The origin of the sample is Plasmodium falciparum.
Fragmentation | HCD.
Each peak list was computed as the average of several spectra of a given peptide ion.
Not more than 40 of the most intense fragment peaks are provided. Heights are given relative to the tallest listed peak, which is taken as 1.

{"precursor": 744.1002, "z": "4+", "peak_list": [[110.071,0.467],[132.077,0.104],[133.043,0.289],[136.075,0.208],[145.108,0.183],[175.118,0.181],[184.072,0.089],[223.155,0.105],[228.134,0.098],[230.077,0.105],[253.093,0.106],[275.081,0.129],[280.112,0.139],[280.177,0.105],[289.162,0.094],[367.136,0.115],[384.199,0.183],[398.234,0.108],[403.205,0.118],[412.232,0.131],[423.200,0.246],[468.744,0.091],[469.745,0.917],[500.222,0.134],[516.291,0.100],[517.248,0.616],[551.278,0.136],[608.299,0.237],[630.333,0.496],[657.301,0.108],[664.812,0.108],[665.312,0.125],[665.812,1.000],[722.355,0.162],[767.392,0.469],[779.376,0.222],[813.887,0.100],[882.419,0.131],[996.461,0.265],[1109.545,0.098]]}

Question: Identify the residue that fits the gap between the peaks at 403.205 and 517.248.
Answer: The gap amounts to 114.043; the matching residue is asparagine (N) at residue mass 114.043.

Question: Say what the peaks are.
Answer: y1 at 175.12, y2 at 289.16, y3 at 403.21, y4 at 517.25, y5 at 630.33, y6 at 767.39, y6++ at 384.20, y7 at 882.42, y8 at 996.46, y9 at 1109.55, b2 at 423.20, b4++ at 412.23, b5++ at 469.75, b6++ at 551.28, b7++ at 608.30, b8++ at 665.81, b9++ at 722.36, b10++ at 779.38, y4-NH3 at 500.22, b8-NH3++ at 657.30, a1 at 280.18, internal-LN at 228.13, internal-ND at 230.08, internal-DH at 253.09, internal-NC[+57.0215] at 275.08, internal-NDH at 367.14, internal-DK[+144.1021]Q at 516.29, imm(H) at 110.07, imm(C(cam)) at 133.04, imm(Y) at 136.08, whole tag at 145.11

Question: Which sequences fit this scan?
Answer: [+144.1021]-YDK[+144.1021]QDYNDLNC[+57.0215]FINDHINNNR
Posterior probability: 99%
Alternatives: none found

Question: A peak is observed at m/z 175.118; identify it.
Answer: mz=175.118; ion=y1; description=the last residue (R), charge 1+